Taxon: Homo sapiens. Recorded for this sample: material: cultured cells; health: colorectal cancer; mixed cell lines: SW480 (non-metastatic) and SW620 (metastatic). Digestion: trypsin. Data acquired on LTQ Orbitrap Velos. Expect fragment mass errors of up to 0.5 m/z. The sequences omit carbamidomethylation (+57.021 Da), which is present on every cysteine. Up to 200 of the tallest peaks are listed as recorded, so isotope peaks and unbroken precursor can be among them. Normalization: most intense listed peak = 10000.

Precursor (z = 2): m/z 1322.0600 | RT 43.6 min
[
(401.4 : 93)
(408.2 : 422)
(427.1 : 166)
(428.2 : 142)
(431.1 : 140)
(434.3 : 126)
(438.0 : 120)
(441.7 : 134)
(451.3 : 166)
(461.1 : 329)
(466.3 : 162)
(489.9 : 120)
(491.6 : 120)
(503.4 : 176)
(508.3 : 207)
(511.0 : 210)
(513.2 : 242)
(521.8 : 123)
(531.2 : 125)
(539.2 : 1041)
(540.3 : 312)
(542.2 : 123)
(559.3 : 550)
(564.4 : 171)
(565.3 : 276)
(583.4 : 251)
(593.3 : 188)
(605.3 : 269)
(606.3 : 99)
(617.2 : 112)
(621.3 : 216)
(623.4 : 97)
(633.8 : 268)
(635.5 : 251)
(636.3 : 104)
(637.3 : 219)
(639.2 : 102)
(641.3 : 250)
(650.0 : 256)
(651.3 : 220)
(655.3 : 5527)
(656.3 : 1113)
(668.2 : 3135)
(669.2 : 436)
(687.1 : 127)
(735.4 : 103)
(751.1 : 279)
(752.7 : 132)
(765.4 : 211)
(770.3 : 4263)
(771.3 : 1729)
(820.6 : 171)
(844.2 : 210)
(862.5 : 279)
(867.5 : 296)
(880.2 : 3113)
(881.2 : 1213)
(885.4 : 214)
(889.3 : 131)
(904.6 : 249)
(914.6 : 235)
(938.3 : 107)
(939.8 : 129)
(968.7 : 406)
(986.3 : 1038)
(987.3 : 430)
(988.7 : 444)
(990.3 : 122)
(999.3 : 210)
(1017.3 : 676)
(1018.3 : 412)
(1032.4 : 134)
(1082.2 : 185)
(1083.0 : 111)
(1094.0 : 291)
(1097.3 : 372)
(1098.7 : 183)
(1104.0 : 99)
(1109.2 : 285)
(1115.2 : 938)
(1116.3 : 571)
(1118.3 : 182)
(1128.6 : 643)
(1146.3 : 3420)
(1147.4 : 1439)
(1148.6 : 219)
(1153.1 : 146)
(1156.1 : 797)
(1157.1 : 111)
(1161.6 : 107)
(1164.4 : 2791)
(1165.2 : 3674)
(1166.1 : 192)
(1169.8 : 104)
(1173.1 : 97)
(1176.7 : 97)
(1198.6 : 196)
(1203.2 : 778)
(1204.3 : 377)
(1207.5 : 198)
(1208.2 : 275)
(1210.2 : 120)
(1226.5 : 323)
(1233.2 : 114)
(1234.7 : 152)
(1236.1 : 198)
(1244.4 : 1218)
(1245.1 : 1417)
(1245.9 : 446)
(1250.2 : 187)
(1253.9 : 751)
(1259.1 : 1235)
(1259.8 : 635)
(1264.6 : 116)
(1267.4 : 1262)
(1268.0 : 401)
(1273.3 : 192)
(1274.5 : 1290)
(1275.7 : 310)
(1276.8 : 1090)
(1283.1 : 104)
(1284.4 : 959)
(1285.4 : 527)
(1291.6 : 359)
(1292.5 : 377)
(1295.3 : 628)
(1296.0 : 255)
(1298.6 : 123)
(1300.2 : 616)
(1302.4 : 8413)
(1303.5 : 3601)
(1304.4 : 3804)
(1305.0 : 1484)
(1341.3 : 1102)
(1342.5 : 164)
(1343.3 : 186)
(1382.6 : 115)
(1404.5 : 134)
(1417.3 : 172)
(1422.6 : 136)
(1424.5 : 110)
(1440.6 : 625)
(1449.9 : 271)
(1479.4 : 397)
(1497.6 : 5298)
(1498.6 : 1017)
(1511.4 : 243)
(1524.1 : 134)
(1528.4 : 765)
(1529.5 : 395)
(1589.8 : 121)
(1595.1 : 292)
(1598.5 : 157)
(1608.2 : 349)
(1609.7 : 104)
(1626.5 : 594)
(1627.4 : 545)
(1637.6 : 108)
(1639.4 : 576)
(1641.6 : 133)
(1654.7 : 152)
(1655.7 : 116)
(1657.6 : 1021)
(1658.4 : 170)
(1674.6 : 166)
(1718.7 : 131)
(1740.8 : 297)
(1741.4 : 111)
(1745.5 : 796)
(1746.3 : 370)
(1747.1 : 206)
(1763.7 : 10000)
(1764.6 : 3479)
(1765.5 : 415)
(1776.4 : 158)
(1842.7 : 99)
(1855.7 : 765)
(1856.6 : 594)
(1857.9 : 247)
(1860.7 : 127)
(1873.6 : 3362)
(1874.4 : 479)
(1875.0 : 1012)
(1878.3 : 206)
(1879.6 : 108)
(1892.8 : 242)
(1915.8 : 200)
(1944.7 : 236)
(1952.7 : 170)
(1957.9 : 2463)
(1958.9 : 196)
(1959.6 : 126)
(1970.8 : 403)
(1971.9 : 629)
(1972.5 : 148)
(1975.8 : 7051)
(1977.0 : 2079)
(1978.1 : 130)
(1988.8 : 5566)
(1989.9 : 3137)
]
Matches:
1. HCQLEPDHEGVPEETDDFGEFR, 99%
Modifications: only the fixed ones; Chemical formula: C112H159N31O42S; Calculated monoisotopic mass: 2642.0980 Da; Error: +2.8 ppm; Cleavages seen: 15 of 21; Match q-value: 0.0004; Protein match: Transportin-3 (TNPO3, Q9Y5L0); Position in protein: 379-400; Neutral mass: 2642.105 Da
Fragment assignments:
* 408.2 = b3-H2O
* 508.3 = y4
* 539.2 = b4
* 540.3 = b4 isotope
* 637.3 = y5-H2O
* 655.3 = y5
* 656.3 = y5 isotope
* 668.2 = b5
* 669.2 = b5 isotope
* 765.4 = b6
* 770.3 = y6
* 771.3 = y6 isotope
* 880.2 = b7
* 881.2 = b7 isotope
* 885.4 = y7
* 986.3 = y8
* 987.3 = y8 isotope
* 999.3 = b8-H2O
* 1017.3 = b8
* 1018.3 = b8 isotope
* 1115.2 = y9
* 1116.3 = y9 isotope
* 1146.3 = b9
* 1147.4 = b9 isotope
* 1164.4 = y20-H2O^2
* 1244.4 = y10
* 1274.5 = a11
* 1284.4 = b11-H2O
* 1302.4 = b11
* 1303.5 = b11 isotope
* 1341.3 = y11
* 1342.5 = y11 isotope
* 1440.6 = y12
* 1497.6 = y13
* 1498.6 = y13 isotope
* 1657.6 = b14
* 1658.4 = b14 isotope
* 1763.7 = y15
* 1764.6 = y15 isotope
* 1855.7 = b16-H2O
* 1873.6 = b16
* 1975.8 = y17
* 1988.8 = b17
* 1989.9 = b17 isotope